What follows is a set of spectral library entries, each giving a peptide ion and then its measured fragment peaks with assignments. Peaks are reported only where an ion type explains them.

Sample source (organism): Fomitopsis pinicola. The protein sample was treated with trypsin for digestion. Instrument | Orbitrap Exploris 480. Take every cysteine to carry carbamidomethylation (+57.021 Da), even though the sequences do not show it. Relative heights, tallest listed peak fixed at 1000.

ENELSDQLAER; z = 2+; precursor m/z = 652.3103
175.119: 383 (y1)
355.124: 247 (b3-18)
616.342: 279 (y5)
731.363: 276 (y6)
818.396: 1000 (y7)
931.480: 329 (y8)
Conf.: 99%